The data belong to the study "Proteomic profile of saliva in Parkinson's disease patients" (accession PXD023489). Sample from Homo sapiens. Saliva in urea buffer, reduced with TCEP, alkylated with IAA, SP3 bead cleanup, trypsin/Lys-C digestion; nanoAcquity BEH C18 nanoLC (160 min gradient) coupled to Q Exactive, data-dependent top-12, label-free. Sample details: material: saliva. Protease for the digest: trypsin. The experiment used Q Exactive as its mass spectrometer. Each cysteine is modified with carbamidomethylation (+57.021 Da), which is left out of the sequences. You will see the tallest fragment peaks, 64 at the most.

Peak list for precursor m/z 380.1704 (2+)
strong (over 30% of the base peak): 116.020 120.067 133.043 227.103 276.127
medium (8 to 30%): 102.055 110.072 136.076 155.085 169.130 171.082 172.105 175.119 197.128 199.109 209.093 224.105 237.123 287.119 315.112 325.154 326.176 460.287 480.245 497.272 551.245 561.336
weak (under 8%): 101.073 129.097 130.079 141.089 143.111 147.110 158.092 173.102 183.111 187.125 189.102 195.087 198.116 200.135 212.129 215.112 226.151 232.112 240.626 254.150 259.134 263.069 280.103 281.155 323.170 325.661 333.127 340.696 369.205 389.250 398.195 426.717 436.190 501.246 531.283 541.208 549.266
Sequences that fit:
- VPEPGCT | strong, 90%
Modified residues: only the fixed ones; Elemental formula: C31H50N8O12S; Monoisotopic mass: 758.3269 Da; Mass error: -0.8 ppm; Bond coverage: 4 of 6; Protein match: Small proline-rich protein 3 (SPRR3, Q9UBC9); Taxon: Homo sapiens; Precursor neutral mass: 758.326 Da; Cleavage: one end was not made by the enzyme; Residues whose order the peaks leave open: V1-P2, P4-G5
Peak identities:
120.067	y1
133.043	imm. C(cam)
102.055	y1-H2O
326.176	b3
480.245	b5
197.128	b2